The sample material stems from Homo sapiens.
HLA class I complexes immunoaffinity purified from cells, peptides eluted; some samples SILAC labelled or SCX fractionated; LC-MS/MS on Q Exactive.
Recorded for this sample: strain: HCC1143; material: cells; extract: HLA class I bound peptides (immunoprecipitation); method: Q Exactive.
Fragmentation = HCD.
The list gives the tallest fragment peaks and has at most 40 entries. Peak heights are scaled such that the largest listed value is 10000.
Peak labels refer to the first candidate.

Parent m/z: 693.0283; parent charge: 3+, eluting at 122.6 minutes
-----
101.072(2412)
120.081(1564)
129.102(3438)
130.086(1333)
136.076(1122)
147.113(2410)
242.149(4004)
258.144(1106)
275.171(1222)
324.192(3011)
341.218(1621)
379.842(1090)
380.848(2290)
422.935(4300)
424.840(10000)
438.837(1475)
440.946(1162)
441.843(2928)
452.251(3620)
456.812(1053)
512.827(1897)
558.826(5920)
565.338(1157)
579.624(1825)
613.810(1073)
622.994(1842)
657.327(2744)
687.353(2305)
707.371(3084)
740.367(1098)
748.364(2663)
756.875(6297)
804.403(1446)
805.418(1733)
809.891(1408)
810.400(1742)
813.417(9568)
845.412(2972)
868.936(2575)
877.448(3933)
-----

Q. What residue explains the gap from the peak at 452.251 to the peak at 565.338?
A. The step is 113.087; leucine or isoleucine (L/I) has residue mass 113.084 and matches it.

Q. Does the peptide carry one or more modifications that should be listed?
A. Yes, it is modified: cyclisation to pyroglutamate on the N-terminus.

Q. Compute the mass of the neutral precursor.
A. 2076.063 Da [(m/z − 1.00728) × 3].

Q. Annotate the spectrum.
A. 147.113 = y(1); 275.171 = y(2); 804.403 = y(7); 613.810 = y(10)²⁺; 657.327 = y(11)²⁺; 756.875 = y(13)²⁺; 813.417 = y(14)²⁺; 877.448 = y(15)²⁺; 622.994 = y(16)³⁺; 324.192 = b(3); 452.251 = b(4); 565.338 = b(5); 809.891 = b(14)²⁺; 845.412 = b(15)²⁺; 129.102 = y(1)-H2O; 130.086 = y(1)-NH3; 258.144 = y(2)-NH3; 748.364 = y(13)-NH3²⁺; 868.936 = y(15)-NH3²⁺; 687.353 = prec-NH3³⁺; 242.149 = LQ internal; 341.218 = VLQ internal; 101.072 = imm(Q); 810.400 = b(14)²⁺ iso1

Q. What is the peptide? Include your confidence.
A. (pyro)-QVLQLQASHRESEEALQK, probability 99%